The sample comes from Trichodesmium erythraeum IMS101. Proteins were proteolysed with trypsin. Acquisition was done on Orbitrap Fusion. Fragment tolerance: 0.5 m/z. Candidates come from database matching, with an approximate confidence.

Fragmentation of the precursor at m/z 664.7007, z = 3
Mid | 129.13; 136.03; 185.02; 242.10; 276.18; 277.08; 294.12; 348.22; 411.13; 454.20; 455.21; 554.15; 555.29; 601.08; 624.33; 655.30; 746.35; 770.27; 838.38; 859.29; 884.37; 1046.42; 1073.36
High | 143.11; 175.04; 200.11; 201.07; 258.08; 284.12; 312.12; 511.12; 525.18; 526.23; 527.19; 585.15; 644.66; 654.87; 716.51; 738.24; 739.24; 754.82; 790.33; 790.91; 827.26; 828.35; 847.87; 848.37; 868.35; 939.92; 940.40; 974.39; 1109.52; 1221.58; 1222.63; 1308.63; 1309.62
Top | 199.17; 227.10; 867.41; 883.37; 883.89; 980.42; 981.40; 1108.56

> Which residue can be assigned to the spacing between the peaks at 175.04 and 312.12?
The separation is 137.08, consistent with histidine (H) at residue mass 137.06.

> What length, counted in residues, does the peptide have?
It contains 18 residues.

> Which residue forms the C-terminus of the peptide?
Arginine, R.

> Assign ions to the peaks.
980.42	y8
199.17	a2
867.41	y7
883.37	y16++
1108.56	y9
227.10	b2
981.40	y8 isotope
1109.52	y9 isotope
738.24	y6
175.04	y1
790.33	y14++
312.12	y2
868.35	y7 isotope
1308.63	y11
940.40	y17++
848.37	y15++
1309.62	y11 isotope
754.82	y13++
527.19	y14+++ or a6
739.24	y6 isotope
525.18	y4
1221.58	y10
1222.63	y10 isotope
654.87	y11++
555.29	b6
411.13	y3
294.12	y2-H2O
624.33	y5
746.35	y13-NH3++ or y13-H2O++

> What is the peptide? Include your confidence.
* ILADAAESLKLENVNVHR [0.99]

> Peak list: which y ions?
y1, y2, y3, y4, y5, y6, y7, y8, y9, y10, y11, y13, y14, y15, y16 and y17.